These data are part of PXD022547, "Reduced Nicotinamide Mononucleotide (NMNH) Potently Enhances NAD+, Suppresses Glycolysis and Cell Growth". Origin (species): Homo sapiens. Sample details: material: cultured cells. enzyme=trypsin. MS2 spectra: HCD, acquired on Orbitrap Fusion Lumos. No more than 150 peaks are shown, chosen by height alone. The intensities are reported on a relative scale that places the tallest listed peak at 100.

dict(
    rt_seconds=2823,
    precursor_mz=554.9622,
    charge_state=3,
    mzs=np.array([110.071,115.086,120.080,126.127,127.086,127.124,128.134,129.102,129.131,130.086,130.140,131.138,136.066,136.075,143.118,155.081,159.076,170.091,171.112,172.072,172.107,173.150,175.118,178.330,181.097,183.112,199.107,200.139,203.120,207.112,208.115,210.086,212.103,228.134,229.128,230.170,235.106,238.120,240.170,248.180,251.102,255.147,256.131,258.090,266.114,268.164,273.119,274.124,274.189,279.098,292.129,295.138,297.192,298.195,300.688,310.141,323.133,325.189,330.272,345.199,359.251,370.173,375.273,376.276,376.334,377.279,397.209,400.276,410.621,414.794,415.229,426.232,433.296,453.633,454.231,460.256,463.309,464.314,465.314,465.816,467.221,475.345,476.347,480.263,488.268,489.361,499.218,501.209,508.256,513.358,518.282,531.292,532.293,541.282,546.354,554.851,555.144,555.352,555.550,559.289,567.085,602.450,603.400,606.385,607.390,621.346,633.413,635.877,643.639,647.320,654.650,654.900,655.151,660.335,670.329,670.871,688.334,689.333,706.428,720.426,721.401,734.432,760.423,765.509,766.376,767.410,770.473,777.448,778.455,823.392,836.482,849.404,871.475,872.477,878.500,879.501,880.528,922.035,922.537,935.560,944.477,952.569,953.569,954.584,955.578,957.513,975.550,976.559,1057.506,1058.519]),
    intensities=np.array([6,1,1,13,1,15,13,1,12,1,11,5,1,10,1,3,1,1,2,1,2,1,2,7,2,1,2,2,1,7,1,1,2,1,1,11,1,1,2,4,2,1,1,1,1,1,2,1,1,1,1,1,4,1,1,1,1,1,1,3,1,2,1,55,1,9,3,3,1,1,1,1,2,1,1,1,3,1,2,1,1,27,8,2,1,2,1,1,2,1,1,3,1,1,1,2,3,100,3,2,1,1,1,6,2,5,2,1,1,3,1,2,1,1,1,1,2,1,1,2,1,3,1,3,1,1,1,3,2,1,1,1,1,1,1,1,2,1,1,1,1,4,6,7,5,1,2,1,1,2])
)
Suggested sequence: AYGPGIEPTGNMVK[TMT6plex]
Estimated confidence: 99%
Modifications: a TMT 6/10/11-plex tag on K14
Error: -0.1 ppm
Cleavages seen: 10 of 13
Protein: Filamin-A (FLNA, P21333)
Protein positions: 286-299
Neutral mass: 1661.865 Da
Order not shown by the fragments: A1-Y2, P4-I6
Assignments:
376.276: y1+
475.345: y2+
127.124: reporter
126.127: reporter
128.134: reporter
129.131: reporter
130.140: reporter
230.170: whole tag
136.075: imm. Y
377.279: y1+ 13C
476.347: y2+ 13C
207.112: a2+
606.385: y3+
131.138: reporter
531.292: a6+
777.448: y5+
397.209: internal PGIE
155.081: internal GP
559.289: b6+
212.103: internal GPG
975.550: y7+
607.390: y3+ 13C
273.119: internal TGN
171.112: internal GI
688.334: b7+
370.173: internal PTGN
199.107: internal PT
720.426: y4+
181.097: internal PT-H2O
778.455: y5+ 13C
268.164: internal PGI
127.086: internal GP-CO
1057.506: b11+
878.500: y6+
235.106: b2+
760.423: y5-NH3+
292.129: b3+
670.329: b7-H2O+
325.189: internal GPGI
660.335: a7+
159.076: internal TG
879.501: y6+ 13C
208.115: a2+ 13C
976.559: y7+ 13C
541.282: b6-H2O+
143.118: internal GI-CO
256.131: internal PTG
172.072: internal GN
689.333: b7+ 13C
359.251: y1-NH3+
532.293: a6+ 13C
501.209: internal PTGNM
274.124: internal TGN 13C
238.120: internal PTG-H2O